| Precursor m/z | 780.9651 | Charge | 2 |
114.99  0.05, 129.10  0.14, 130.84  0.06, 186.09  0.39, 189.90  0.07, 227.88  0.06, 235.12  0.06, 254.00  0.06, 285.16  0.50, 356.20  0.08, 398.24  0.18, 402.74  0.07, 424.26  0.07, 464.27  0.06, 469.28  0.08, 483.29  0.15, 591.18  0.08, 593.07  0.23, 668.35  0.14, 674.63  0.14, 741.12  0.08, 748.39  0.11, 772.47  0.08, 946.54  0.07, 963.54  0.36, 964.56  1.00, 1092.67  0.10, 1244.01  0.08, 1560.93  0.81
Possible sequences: {"GQVLAKPGSIKPHTK": "highly likely, 90%"}
Chemical formula: C70H121N21O19; Theoretical neutral mass: 1559.9148 Da; Error: +0.6 ppm; Matched intensity: 62%; Cleavages seen: 5 of 14; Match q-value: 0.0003; Residues the ladder does not order: G1-Q2, P7-K15
Annotated peaks:
  129.10 y1-H2O
  186.09 b2
  235.12 int PH
  285.16 b3
  398.24 b4
  464.27 y4-H2O
  469.28 b5
  946.54 y9-H2O
  964.56 y9
  1560.93 p

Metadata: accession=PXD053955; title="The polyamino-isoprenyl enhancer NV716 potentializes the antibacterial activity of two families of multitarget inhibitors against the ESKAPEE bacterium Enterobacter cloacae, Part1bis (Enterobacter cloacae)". Species sampled: Enterobacter cloacae. Sample details: strain: ATCC 23355; material: cell lysate; extract: streptavidin enrichment of click-labelled proteins. The protein sample was treated with trypsin for digestion. For these measurements the instrument was Q Exactive Plus. Multiply charged fragments may be listed at their singly charged m/z, since the data were charge-deconvoluted.